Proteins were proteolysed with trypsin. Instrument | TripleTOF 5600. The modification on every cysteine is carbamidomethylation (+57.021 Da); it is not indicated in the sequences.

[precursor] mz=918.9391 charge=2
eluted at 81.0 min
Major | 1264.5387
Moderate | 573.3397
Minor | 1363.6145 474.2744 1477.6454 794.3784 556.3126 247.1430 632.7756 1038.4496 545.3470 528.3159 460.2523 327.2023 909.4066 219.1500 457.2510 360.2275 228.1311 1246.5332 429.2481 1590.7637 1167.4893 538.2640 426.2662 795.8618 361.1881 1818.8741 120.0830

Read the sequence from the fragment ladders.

Given a precursor m/z of 918.9391 and a charge of 2+, the neutral mass equals 1835.864 Da.

y series from the C-terminal end, starting value H2O + H+ (19.018):
y(n) 538.2640: +519.2462 = a gap, left open
y(n) 794.3784: +256.1144 = maybe Q + Q
y(n) 909.4066: +115.0282 = D
y(n) 1038.4496: +129.0430 = E
y(n) 1167.4893: +129.0397 = E
y(n) 1264.5387: +97.0494 = P
y(n) 1363.6145: +99.0758 = V
y(n) 1477.6454: +114.0309 = N
Gap between the last y ion and the whole peptide (MH+): 359.23 = a gap, left open

Stepping through the b ions from the N-terminus, beginning from a proton (1.007):
b2 247.1430: +246.1357 = a gap that may be F + V (this step gives no order)
b3 360.2275: +113.0845 = L/I
b4 474.2744: +114.0469 = N
b5 573.3397: +99.0653 = V

What the steps support is <gap 246.1357>LNVPEED<gap 256.1144><gap 519.2462>; they leave the rest open. L is written for L/I.

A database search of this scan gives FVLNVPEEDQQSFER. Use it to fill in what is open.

Gap 246.1357 -> FV (246.137)
Gap 256.1144 -> QQ (256.117)
Gap 519.2462 -> SFER (519.244)
Its calculated mass is 1835.869 Da, and the precursor gives 1835.864.

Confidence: confident
Fragment ions:
120.08: F immonium
219.15: a2
247.14: b2
327.20: internal VLN
360.23: b3
474.27: b4
538.26: y4
545.35: a5
556.31: b5-NH3
573.34: b5
632.78: y10^2
794.38: y6
909.41: y7
1038.45: y8
1167.49: y9
1246.53: y10-H2O
1264.54: y10
1363.61: y11
1477.65: y12